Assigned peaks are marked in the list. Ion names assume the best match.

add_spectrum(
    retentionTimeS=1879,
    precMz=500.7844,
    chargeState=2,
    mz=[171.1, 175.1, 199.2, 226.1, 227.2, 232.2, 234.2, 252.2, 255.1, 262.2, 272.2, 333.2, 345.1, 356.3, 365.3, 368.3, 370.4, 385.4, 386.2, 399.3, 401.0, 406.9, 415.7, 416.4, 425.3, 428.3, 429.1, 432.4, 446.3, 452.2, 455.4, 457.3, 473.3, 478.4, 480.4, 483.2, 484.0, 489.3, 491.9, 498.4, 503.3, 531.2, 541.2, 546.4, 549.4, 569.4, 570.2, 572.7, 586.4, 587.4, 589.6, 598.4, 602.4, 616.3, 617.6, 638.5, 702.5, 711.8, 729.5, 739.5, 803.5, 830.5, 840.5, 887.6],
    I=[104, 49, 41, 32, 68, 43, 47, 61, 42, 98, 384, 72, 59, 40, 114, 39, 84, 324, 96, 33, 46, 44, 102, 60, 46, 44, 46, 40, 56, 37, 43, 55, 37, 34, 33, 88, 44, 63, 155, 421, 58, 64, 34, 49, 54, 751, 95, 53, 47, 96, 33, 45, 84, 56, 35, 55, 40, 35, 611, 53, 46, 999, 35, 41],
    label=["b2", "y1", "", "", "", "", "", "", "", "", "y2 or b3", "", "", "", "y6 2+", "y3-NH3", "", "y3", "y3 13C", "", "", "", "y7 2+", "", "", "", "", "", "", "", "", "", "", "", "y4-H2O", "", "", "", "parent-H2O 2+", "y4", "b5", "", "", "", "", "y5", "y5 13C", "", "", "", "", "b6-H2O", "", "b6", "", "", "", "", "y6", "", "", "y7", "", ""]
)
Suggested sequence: GITC[+57.0215]ALIPR
Certainty: firm
Other contenders: n/a
Mods: carbamidomethylation on C4 | Theoretical neutral mass: 999.5535 Da | Matched intensity: 65% | Bond coverage: 6 of 8 | Precursor neutral mass: 999.554 Da | Specificity: one end was not made by the enzyme

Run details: The study cultivates the Antarctic nanohaloarchaeon Candidatus Nanohaloarchaeum antarcticus and shows it depends on the haloarchaeal host Halorubrum lacusprofundi. Proteomics of an enrichment co-culture rich in the nanohaloarchaeon assessed its metabolic pathways and the very large SPEARE protein. Protein from one culture was separated by gel electrophoresis into molecular-weight slices, and each slice was analysed. Conditions of this sample: run type: fraction series; organism: Candidatus Nanohaloarchaeum antarcticus with Halorubrum lacusprofundi (enrichment co-culture); material: cells (whole cell protein extract); extract: SDS-PAGE gel slice, in-gel trypsin digest; fraction: gel slice 52-95 kDa. Enzymatic digestion was performed using trypsin. MS used: Orbitrap Fusion Lumos. Fragments were measured at unit resolution, so match them within 0.5 m/z.